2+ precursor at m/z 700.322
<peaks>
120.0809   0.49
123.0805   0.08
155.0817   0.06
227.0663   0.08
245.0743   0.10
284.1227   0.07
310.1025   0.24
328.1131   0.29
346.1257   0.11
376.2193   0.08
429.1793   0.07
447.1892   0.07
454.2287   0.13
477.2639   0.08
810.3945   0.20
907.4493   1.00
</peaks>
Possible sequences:
1. EDTFPGEFTTGAK	confident
Mods: none
Formula: C62H90N14O23
Theoretical neutral mass: 1398.6303 Da
Matched intensity: 86%
Bonds covered: 6 of 12
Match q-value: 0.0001
Source protein: Serpin domain-containing protein (CHLRE_16g679550v5, A0A2K3CV60)
Location: 195-207
Protein's organism: Chlamydomonas reinhardtii
Measured neutral mass: 1398.629 Da
Order taken from the database: E1-D2, G6-F8, T10-K13
Peak assignments: {"y9": 907.4493, "imm. F": 120.0809, "b3-H2O": 328.1131, "y8": 810.3945, "y9^2": 454.2287, "b3": 346.1257, "b2": 245.0743, "y5": 477.2639, "b2-H2O": 227.0663, "y4": 376.2193, "int. PGE": 284.1227, "int. PG": 155.0817}

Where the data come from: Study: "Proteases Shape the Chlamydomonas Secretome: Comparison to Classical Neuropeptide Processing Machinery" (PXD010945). Sample species: Chlamydomonas reinhardtii. Conditions of this sample: material: soluble secretome of mating gametes; extract: SDS-PAGE gel slice, tryptic digest. Proteolysis was carried out with trypsin. Instrument used: Orbitrap Fusion.